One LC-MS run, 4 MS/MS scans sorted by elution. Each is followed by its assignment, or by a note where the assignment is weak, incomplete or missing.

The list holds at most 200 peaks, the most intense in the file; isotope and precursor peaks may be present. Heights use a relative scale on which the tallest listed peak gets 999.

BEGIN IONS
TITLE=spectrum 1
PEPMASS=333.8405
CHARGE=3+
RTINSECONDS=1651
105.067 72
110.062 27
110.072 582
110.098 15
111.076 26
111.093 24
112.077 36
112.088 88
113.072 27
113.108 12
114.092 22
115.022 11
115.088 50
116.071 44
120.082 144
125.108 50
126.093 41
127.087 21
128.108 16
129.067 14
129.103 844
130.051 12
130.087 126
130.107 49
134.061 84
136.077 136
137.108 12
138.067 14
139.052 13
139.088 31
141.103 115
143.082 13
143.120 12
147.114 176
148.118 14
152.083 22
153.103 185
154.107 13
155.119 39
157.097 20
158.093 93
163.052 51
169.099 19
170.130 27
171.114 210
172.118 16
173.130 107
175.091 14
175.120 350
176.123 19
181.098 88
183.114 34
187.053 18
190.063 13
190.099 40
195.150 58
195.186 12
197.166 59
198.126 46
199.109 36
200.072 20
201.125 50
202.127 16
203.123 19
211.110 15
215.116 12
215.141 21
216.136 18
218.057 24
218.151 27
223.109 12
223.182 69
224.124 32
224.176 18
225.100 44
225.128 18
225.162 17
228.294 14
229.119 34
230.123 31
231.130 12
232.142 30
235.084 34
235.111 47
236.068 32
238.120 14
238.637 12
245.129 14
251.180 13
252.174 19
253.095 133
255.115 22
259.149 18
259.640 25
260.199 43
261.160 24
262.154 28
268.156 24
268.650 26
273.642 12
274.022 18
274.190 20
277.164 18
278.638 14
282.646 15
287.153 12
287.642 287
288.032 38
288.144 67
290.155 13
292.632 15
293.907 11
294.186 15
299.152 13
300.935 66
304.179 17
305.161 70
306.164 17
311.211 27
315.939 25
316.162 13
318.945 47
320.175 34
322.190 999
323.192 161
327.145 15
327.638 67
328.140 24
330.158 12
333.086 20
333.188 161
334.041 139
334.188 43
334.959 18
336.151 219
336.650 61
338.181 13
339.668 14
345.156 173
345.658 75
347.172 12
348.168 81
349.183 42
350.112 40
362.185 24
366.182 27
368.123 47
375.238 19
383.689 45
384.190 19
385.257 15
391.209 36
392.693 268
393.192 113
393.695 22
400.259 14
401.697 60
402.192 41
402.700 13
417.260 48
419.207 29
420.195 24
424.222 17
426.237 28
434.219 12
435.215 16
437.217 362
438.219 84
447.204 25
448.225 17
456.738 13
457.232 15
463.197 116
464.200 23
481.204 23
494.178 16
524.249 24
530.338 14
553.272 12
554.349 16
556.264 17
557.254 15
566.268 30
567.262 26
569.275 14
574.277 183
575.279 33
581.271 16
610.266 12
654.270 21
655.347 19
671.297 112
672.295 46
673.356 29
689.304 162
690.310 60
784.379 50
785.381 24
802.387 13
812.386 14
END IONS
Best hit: SKLD[Dehydrated]HDFR (65%); alternatively S[Dehydrated]KLDHDFR (25%); alternatively other (10%)
Localization is not certain.
Peak identities (top candidate):
110.072: imm H
111.076: imm H isotope
112.088: imm R-NH3
120.082: imm F
158.093: y(1)-NH3
175.120: y(1)
176.123: y(1) isotope
183.114: int LD[Dehydrated]-CO
198.126: b(2)-H2O
199.109: b(2)-NH3
211.110: int LD[Dehydrated]
216.136: b(2)
225.100: int HD-CO
235.084: int D[Dehydrated]H
253.095: int HD
273.642: b(5)-NH3^2+
278.638: y(4)-H2O^2+
287.642: y(4)^2+
288.144: y(4)^2+ isotope
304.179: y(2)-H2O
305.161: y(2)-NH3
306.164: y(2)-NH3 isotope
311.211: b(3)-H2O
322.190: y(2)
323.192: y(2) isotope
327.145: y(5)-H2O^2+
327.638: y(5)-NH3^2+
328.140: y(5)-NH3^2+ isotope
336.151: y(5)^2+
336.650: y(5)^2+ isotope
339.668: b(6)^2+
348.168: int LD[Dehydrated]H
350.112: int D[Dehydrated]HD
383.689: y(6)-H2O^2+
384.190: y(6)-H2O^2+ isotope
392.693: y(6)^2+
393.192: y(6)^2+ isotope
393.695: y(6)^2+ 2nd isotope
419.207: y(3)-H2O
420.195: y(3)-NH3
426.237: b(4)
437.217: y(3)
438.219: y(3) isotope
448.225: y(7)-NH3^2+
456.738: y(7)^2+
463.197: int LD[Dehydrated]HD
464.200: int LD[Dehydrated]HD isotope
556.264: y(4)-H2O
557.254: y(4)-NH3
574.277: y(4)
575.279: y(4) isotope
654.270: y(5)-NH3
671.297: y(5)
672.295: y(5) isotope
784.379: y(6)
785.381: y(6) isotope

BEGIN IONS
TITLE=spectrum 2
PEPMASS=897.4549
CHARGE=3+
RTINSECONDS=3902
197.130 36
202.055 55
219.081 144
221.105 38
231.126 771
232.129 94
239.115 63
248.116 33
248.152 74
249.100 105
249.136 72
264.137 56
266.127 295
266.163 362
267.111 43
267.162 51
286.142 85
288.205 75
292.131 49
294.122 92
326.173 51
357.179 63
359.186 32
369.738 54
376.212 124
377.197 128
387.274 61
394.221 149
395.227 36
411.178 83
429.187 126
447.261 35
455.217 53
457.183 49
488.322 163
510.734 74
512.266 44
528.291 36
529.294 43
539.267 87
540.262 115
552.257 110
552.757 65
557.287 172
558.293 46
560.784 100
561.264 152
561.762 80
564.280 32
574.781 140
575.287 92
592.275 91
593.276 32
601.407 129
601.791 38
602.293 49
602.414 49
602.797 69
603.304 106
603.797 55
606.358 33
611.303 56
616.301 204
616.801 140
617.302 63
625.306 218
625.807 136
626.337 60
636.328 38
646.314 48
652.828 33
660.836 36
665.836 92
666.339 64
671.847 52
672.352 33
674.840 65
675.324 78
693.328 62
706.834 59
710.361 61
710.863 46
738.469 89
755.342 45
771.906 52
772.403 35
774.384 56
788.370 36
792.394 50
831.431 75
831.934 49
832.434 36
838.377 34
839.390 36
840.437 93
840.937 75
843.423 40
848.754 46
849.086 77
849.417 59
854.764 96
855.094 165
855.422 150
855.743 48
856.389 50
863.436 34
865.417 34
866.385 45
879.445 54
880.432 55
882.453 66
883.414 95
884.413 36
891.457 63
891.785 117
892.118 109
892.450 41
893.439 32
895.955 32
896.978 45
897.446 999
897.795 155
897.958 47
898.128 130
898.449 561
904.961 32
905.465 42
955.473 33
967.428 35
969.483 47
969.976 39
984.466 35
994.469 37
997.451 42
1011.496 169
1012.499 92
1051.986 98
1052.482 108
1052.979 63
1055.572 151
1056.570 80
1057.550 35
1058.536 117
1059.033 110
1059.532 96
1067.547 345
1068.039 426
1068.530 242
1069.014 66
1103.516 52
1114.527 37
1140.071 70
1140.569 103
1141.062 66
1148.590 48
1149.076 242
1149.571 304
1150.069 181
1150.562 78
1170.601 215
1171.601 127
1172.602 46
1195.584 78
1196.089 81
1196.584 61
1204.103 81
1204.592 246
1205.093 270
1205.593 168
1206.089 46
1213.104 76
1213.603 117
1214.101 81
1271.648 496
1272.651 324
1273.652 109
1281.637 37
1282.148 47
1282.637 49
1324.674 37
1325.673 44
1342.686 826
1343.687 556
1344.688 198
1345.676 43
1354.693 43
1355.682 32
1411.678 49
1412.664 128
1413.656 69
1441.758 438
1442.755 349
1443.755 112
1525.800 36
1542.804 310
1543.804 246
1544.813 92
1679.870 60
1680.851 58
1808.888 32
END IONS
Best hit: KHQYPVEEHTVATDD[Dehydrated]GYHLTVLR (85%); alternatively other (15%)
Peak identities:
197.130: int PV
221.105: int HT-H2O
239.115: int HT
248.152: b(2)-H2O
249.100: int EH-H2O
249.136: b(2)-NH3
264.137: int QY-CO
266.127: int HQ
266.163: b(2)
267.111: int EH
288.205: y(2)
292.131: int QY
326.173: int PVE
369.738: y(6)^2+
376.212: b(3)-H2O
377.197: b(3)-NH3
387.274: y(3)
394.221: b(3)
395.227: b(3) isotope
455.217: int PVEE
488.322: y(4)
528.291: y(9)^2+
529.294: a(4)
540.262: b(4)-NH3
557.287: b(4)
558.293: b(4) isotope
574.781: b(9)^2+
575.287: b(9)^2+ isotope
592.275: int PVEEH
593.276: int PVEEH isotope
601.407: y(5)
602.414: y(5) isotope
616.301: b(10)-H2O^2+
616.801: b(10)-H2O^2+ isotope
617.302: b(10)-H2O^2+ 2nd isotope
625.306: b(10)^2+
625.807: b(10)^2+ isotope
636.328: y(11)^2+
665.836: b(11)-H2O^2+
666.339: b(11)-H2O^2+ isotope
671.847: y(12)^2+
672.352: y(12)^2+ isotope
674.840: b(11)^2+
693.328: int PVEEHT
710.361: b(12)^2+
710.863: b(12)^2+ isotope
738.469: y(6)
771.906: y(14)^2+
772.403: y(14)^2+ isotope
831.431: y(15)-H2O^2+
831.934: y(15)-H2O^2+ isotope
832.434: y(15)-H2O^2+ 2nd isotope
840.437: y(15)^2+
840.937: y(15)^2+ isotope
882.453: b(7)
891.457: prec-H2O^3+
891.785: prec-NH3^3+
892.118: prec-NH3^3+ isotope
892.450: prec-NH3^3+ 2nd isotope
904.961: y(16)^2+
905.465: y(16)^2+ isotope
969.483: y(17)^2+
994.469: b(8)-NH3
1011.496: b(8)
1012.499: b(8) isotope
1055.572: y(9)
1056.570: y(9) isotope
1058.536: y(19)-H2O^2+
1059.033: y(19)-H2O^2+ isotope
1059.532: y(19)-H2O^2+ 2nd isotope
1067.547: y(19)^2+
1068.039: y(19)^2+ isotope
1140.071: y(20)-H2O^2+
1140.569: y(20)-H2O^2+ isotope
1141.062: y(20)-H2O^2+ 2nd isotope
1149.076: y(20)^2+
1149.571: y(20)^2+ isotope
1150.069: y(20)^2+ 2nd isotope
1150.562: y(20)^2+ 3rd isotope
1170.601: y(10)
1171.601: y(10) isotope
1172.602: y(10) 2nd isotope
1204.103: y(21)-H2O^2+
1204.592: y(21)-NH3^2+
1205.093: y(21)-NH3^2+ isotope
1205.593: y(21)-NH3^2+ 2nd isotope
1206.089: y(21)-NH3^2+ 3rd isotope
1213.104: y(21)^2+
1213.603: y(21)^2+ isotope
1214.101: y(21)^2+ 2nd isotope
1271.648: y(11)
1272.651: y(11) isotope
1273.652: y(11) 2nd isotope
1281.637: y(22)^2+
1282.148: y(22)^2+ isotope
1324.674: y(12)-H2O
1325.673: y(12)-H2O isotope
1342.686: y(12)
1343.687: y(12) isotope
1344.688: y(12) 2nd isotope
1345.676: prec^2+
1441.758: y(13)
1442.755: y(13) isotope
1443.755: y(13) 2nd isotope
1542.804: y(14)
1543.804: y(14) isotope
1544.813: y(14) 2nd isotope
1679.870: y(15)

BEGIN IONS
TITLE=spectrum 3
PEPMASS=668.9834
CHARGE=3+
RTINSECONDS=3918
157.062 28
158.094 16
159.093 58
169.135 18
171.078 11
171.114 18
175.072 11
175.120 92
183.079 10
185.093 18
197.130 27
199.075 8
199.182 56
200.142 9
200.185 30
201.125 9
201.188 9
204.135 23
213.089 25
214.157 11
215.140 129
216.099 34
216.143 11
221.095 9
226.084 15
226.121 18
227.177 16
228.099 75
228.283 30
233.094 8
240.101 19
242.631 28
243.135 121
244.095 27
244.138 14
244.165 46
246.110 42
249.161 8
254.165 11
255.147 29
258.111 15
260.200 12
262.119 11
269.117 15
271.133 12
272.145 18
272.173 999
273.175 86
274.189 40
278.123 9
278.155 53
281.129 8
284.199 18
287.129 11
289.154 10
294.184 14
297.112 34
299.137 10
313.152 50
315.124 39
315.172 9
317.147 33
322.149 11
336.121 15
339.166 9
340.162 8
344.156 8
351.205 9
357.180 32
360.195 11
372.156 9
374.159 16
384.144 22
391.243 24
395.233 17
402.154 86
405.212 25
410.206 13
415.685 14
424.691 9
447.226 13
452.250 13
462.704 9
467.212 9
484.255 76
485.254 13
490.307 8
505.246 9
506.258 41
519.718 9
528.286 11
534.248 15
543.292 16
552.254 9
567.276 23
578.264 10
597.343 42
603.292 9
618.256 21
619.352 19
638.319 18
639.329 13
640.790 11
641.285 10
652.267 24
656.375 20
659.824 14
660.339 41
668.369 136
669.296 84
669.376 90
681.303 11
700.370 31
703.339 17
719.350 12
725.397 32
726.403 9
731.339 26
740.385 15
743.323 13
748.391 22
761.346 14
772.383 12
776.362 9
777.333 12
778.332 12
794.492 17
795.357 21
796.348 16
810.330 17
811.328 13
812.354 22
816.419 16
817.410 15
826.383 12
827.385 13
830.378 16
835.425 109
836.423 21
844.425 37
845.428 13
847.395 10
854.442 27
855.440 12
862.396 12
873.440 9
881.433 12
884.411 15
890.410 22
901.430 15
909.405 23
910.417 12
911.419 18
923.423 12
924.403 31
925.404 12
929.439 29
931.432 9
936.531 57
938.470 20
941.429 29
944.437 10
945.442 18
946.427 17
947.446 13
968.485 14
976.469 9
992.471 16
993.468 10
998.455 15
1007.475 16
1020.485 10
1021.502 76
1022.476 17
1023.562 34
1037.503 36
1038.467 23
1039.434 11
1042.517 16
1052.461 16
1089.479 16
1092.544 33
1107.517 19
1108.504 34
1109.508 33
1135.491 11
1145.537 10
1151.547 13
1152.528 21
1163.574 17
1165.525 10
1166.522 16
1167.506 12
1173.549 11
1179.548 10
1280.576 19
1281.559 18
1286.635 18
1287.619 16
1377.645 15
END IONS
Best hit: GSSDDRIIYGDSTAD[Carbamidomethyl]TFK (30%); alternatively GSSDDRIIYGDSTADTFK[Carbamidomethyl] (10%); alternatively other (60%)
Localization is not certain.
Peak identities (top candidate):
294.184: y(2)
395.233: y(3)
462.704: y(8)-NH3^2+
567.276: y(4)
618.256: b(6)
638.319: y(5)
639.329: y(5) isotope
703.339: a(7)
731.339: b(7)
844.425: b(8)
845.428: b(8) isotope
923.423: y(8)-H2O
924.403: y(8)-NH3
925.404: y(8)-NH3 isotope
941.429: y(8)
998.455: y(9)
1151.547: a(11)
1179.548: b(11)

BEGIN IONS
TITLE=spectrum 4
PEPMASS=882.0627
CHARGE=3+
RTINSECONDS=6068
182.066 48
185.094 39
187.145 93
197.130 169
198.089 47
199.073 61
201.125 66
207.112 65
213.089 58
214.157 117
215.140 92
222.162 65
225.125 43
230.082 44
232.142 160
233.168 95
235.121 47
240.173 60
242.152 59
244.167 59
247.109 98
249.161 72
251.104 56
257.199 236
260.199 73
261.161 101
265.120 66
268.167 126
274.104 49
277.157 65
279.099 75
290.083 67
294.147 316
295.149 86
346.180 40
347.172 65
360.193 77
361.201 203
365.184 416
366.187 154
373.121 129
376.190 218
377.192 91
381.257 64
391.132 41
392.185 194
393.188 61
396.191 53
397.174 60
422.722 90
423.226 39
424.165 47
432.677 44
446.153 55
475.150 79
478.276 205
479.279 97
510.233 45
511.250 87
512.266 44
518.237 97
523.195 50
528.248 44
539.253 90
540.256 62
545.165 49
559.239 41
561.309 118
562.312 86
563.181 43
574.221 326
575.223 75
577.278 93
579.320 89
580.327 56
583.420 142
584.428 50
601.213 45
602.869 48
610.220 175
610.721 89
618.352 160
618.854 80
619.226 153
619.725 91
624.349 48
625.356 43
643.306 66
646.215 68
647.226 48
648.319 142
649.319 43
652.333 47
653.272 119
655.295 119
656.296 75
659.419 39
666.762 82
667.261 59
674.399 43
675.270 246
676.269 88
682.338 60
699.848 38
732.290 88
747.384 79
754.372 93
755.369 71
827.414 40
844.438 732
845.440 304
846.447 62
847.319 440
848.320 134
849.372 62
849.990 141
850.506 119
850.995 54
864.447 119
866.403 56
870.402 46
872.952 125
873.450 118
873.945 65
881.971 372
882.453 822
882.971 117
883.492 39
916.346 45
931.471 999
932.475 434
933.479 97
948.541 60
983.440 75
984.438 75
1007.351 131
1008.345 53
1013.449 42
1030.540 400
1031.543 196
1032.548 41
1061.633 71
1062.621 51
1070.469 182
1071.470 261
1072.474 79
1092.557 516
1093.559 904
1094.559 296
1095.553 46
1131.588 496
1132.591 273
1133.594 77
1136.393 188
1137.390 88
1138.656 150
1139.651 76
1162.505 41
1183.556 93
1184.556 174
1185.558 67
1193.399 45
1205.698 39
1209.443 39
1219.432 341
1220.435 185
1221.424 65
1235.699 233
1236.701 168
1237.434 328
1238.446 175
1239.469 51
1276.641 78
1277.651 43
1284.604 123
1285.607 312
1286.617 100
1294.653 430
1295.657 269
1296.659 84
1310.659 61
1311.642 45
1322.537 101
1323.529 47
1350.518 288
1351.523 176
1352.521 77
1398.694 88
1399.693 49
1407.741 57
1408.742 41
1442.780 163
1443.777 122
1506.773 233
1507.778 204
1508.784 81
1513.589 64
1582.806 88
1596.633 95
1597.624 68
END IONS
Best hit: M[Oxidation]ETD[Dehydrated]VTGDC[Carbamidomethyl]ETLYTVSPVASEWR (35%); alternatively M[Oxidation]ET[Dehydrated]DVTGDC[Carbamidomethyl]ETLYTVSPVASEWR (25%); alternatively M[Oxidation]ETDVT[Dehydrated]GDC[Carbamidomethyl]ETLYTVSPVASEWR (10%); alternatively M[Oxidation]ETDVTGD[Dehydrated]C[Carbamidomethyl]ETLYTVSPVASEWR (10%); alternatively other (20%)
Localization is not certain.
Peak identities (top candidate):
185.094: int SP
187.145: int TL-CO
197.130: int PV
199.073: int TD[Dehydrated]
201.125: int VT
213.089: b(2)-CH4SO
215.140: int TL
247.109: int YT-H2O
249.161: int LY-CO
265.120: int YT
268.167: int PVA
274.104: int TGD
277.157: int LY
290.083: int C[Carbamidomethyl]E
361.201: y(2)
373.121: int C[Carbamidomethyl]ET-H2O
391.132: int C[Carbamidomethyl]ET
422.722: y(7)^2+
423.226: y(7)^2+ isotope
475.150: b(4)
574.221: b(5)
575.223: b(5) isotope
577.278: y(4)
648.319: y(5)
649.319: y(5) isotope
675.270: b(6)
676.269: b(6) isotope
732.290: b(7)
747.384: y(6)
827.414: y(7)-NH3
844.438: y(7)
845.440: y(7) isotope
846.447: y(7) 2nd isotope
847.319: b(8)
848.320: b(8) isotope
931.471: y(8)
932.475: y(8) isotope
933.479: y(8) 2nd isotope
1007.351: b(9)
1030.540: y(9)
1031.543: y(9) isotope
1032.548: y(9) 2nd isotope
1131.588: y(10)
1132.591: y(10) isotope
1133.594: y(10) 2nd isotope
1136.393: b(10)
1137.390: b(10) isotope
1184.556: y(21)^2+
1209.443: a(11)
1219.432: b(11)-H2O
1220.435: b(11)-H2O isotope
1237.434: b(11)
1238.446: b(11) isotope
1276.641: y(11)-H2O
1277.651: y(11)-H2O isotope
1294.653: y(11)
1295.657: y(11) isotope
1296.659: y(11) 2nd isotope
1322.537: a(12)
1323.529: a(12) isotope
1350.518: b(12)
1351.523: b(12) isotope
1352.521: b(12) 2nd isotope
1407.741: y(12)
1408.742: y(12) isotope
1513.589: b(13)
1596.633: b(14)-H2O
1597.624: b(14)-H2O isotope

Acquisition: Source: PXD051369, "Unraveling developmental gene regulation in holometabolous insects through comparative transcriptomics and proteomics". The material is from Bombyx mori. Digested with trypsin. The instrument was Orbitrap Exploris 480, and the fragmentation method was HCD.